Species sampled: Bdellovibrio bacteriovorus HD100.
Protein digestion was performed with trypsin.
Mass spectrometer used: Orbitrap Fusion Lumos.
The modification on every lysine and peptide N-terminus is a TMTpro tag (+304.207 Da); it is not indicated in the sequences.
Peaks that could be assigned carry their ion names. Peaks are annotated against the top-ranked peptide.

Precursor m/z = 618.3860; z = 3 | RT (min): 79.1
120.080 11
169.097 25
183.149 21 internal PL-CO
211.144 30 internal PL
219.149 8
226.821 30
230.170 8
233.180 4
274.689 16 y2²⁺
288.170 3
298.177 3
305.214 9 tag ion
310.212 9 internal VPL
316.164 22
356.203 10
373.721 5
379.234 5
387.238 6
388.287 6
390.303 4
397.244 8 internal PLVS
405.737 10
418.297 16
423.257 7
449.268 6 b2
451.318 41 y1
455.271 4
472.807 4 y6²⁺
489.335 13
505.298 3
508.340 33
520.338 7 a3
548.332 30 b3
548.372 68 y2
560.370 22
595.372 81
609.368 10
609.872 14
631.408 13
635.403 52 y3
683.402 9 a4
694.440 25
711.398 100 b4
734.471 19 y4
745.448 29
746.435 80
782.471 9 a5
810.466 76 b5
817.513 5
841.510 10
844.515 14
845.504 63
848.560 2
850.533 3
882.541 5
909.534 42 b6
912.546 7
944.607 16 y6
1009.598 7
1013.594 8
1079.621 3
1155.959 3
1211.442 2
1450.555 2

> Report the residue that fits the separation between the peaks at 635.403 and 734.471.
The observed gap, 99.068, agrees with the residue mass of valine (V), 99.068.

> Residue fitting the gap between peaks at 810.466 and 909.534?
The difference is 99.068, which corresponds to valine (V), residue mass 99.068.

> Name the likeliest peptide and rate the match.
- SGVYVVPLVSPK: 99%
Another precursor seems to contribute: IAAANVPAFVSGK, charge 3, m/z 618.38; its peaks: 489.34: b2; 508.34: y2; 560.37: b3; 595.37: y3; 631.41: b4; 694.44: y4; 745.45: b5; 841.51: y5; 844.52: b6; 912.55: y6; 1009.60: y7